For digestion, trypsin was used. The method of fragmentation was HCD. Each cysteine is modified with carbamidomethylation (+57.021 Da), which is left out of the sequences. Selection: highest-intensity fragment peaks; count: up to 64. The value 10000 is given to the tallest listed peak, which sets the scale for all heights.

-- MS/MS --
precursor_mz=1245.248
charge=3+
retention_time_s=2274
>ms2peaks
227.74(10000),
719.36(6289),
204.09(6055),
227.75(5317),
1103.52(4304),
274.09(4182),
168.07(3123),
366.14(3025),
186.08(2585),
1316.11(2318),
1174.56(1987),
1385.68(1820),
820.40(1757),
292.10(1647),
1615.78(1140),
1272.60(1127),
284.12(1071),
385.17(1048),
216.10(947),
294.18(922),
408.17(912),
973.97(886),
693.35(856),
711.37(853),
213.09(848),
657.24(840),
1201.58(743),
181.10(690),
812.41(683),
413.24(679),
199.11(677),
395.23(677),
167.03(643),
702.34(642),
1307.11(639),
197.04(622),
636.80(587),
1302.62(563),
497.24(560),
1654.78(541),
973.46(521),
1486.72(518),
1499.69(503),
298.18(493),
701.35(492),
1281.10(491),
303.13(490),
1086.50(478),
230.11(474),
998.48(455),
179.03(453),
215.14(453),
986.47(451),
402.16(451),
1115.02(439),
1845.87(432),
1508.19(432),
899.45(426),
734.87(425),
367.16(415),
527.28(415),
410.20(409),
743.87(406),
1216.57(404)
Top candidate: SPSGPATLTSSSQALTETQTGQDWQAPDATPTLTNSS
P(correct): 90%
Modifications: none
Chemical formula: C155H245N43O64
Monoisotopic mass: 3732.7239 Da
Matched intensity: 36%
Cleavages seen: 16 of 36
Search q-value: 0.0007
Residues the ladder does not order: S1-A6, T7-L8, S12-Q13, T18-W24, P27-A29, P31-L33, T34-S37
Annotation: [(284.12, "int. APD"), (303.13, "int. SSQ"), (385.17, "int. PDAT"), (402.16, "int. TGQD"), (408.17, "y4"), (410.20, "int. PSGPA"), (413.24, "int. TPTL"), (497.24, "b6"), (527.28, "int. PTLTN"), (693.35, "b8-H2O"), (701.35, "y7-H2O"), (702.34, "y7-NH3"), (711.37, "b8"), (719.36, "y7"), (812.41, "b9"), (820.40, "y8"), (899.45, "b10"), (986.47, "b11"), (1086.50, "y11-NH3"), (1103.52, "y11"), (1174.56, "y12"), (1201.58, "b13"), (1272.60, "b14"), (1302.62, "y13"), (1385.68, "b15"), (1486.72, "b16"), (1615.78, "b17")]